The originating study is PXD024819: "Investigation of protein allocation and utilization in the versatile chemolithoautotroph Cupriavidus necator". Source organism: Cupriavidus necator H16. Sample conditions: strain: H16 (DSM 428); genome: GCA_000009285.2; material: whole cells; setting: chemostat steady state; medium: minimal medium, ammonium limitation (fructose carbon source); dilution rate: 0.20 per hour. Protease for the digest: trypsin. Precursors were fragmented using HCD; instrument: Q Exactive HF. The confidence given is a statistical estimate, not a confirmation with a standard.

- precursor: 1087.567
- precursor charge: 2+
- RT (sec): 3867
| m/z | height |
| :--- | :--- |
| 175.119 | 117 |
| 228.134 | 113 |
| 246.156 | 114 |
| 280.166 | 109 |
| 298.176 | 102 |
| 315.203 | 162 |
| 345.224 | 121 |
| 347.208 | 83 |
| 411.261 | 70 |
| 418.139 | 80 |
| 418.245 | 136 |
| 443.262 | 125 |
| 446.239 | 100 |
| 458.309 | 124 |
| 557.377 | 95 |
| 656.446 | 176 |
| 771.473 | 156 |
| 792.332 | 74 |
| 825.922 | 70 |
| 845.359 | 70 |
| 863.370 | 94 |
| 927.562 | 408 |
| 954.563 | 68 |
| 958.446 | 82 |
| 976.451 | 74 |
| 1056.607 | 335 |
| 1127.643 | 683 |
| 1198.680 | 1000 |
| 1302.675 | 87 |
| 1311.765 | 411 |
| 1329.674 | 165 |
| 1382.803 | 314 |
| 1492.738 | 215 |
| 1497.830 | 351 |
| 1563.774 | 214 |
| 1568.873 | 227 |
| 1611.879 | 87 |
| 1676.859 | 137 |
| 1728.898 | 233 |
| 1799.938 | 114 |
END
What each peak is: y1 = 175.119 | y2 = 246.156 | y3 = 345.224 | y4 = 458.309 | y5 = 557.377 | y6 = 656.446 | y7 = 771.473 | y9 = 927.562 | y10 = 1056.607 | y11 = 1127.643 | y12 = 1198.680 | y13 = 1311.765 | y14 = 1382.803 | y15 = 1497.830 | y16 = 1568.873 | y17 = 1728.898 | y18 = 1799.938 | b3 = 228.134 | b5 = 446.239 | b8 = 792.332 | b9 = 863.370 | b10 = 976.451 | b9-H2O = 845.359 | b10-H2O = 958.446 | a5 = 418.245 | int AC[Carbamidomethyl]AD = 418.139
Leading candidate: GLGFAC[Carbamidomethyl]ADALAAEGVDVVIVAR
Estimated probability: 0.99
Also possible: none
Modifications: carbamidomethylation on C6 | Elemental formula: C95H156N26O30S | Calculated mass: 2173.1201 Da | From protein: Dehydrogenase with different specificities (Related to short-chain alcohol dehydrogenases) (H16_A0931, Q0KD44) | Protein's organism: Cupriavidus necator | Neutral mass: 2173.119 Da
Another precursor seems to contribute: TTPSIIAYMEDGEILVGAPAK [z=2] - y3 = 315.203 | y5 = 443.262 | y10 = 954.563 | y13 = 1329.674 | y14 = 1492.738 | y15 = 1563.774 | y16 = 1676.859